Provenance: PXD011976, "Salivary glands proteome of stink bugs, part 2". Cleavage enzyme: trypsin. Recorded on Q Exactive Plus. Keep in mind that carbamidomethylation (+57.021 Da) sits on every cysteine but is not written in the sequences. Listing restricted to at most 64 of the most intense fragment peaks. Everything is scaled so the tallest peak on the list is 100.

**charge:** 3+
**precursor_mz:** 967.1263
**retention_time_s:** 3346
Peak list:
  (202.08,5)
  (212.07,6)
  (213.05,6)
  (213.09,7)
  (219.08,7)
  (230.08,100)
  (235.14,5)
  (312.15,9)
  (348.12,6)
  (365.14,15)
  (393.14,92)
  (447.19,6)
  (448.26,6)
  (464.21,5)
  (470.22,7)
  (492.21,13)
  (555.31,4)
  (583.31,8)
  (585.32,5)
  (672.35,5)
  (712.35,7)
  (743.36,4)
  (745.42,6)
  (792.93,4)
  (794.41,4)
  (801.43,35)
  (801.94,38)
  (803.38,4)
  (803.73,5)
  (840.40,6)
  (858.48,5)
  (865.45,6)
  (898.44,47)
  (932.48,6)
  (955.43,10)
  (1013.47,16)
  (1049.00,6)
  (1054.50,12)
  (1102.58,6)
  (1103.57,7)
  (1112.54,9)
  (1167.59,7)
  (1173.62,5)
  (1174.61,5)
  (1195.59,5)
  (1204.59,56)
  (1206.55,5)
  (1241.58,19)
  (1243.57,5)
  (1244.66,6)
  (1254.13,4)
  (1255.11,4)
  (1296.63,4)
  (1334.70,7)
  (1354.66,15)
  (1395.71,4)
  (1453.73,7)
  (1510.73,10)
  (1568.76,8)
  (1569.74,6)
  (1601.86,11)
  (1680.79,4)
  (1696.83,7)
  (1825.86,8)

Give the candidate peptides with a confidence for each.
DNYVPDVSALEQDVIEVDPESHGMLK (confidence 0.99)

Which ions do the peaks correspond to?
202.08: a_2, 212.07: b_2-18, 213.05: b_2-17, 213.09: internal PD, 230.08: b_2, 312.15: internal VPD, 365.14: a_3, 393.14: b_3, 448.26: y_4, 464.21: a_4, 470.22: internal PDVSA, 492.21: b_4, 583.31: internal PDVSAL, 585.32: y_5, 672.35: y_6, 840.40: y_15-17^2, 898.44: y_8, 1013.47: y_9, 1049.00: y_19^2, 1112.54: y_10, 1195.59: y_22-18^2, 1204.59: y_22^2, 1241.58: y_11, 1254.13: y_23^2, 1354.66: y_12, 1453.73: y_13, 1568.76: y_14, 1696.83: y_15, 1825.86: y_16

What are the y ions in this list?
y4, y5, y6, y8, y9, y10, y11, y12, y13, y14, y15, y16, y19, y22 and y23.